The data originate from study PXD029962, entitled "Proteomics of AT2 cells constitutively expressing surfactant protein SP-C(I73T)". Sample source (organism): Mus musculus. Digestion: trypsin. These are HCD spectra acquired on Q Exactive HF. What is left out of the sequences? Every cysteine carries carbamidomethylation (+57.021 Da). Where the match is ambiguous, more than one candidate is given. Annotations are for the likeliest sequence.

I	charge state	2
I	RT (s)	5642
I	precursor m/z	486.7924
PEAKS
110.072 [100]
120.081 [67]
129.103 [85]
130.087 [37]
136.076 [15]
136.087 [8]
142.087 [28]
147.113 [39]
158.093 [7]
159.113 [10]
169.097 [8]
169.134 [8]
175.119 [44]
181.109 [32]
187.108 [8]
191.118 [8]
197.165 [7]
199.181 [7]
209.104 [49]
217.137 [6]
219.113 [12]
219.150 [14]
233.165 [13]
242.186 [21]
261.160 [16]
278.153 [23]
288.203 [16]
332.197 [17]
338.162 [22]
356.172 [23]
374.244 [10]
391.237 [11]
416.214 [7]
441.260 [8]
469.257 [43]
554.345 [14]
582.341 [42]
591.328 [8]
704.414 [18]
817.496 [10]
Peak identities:
m/z 147.113: y1+
m/z 278.153: y2+
m/z 391.237: y3+
m/z 209.104: b2+
m/z 356.172: b3+
m/z 469.257: b4+
m/z 582.341: b5+
m/z 129.103: y1-H2O+
m/z 130.087: y1-NH3+
m/z 338.162: b3-H2O+
m/z 181.109: a2+
m/z 441.260: a4+
m/z 554.345: a5+
m/z 191.118: int AF-CO
m/z 219.113: int AF
m/z 233.165: int FL-CO
m/z 261.160: int FL
m/z 332.197: int AFL
m/z 374.244: int FLI
m/z 110.072: immonium H
m/z 120.081: immonium F
Peptide call: HAFLILMK [very high, 99%]
Modifications: none
Monoisotopic mass: 971.5626 Da
Explained intensity: 73%
Backbone bonds with an ion: 6 of 7
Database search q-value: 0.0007
Precursor neutral mass: 971.570 Da
Residues the ladder does not order: H1-A2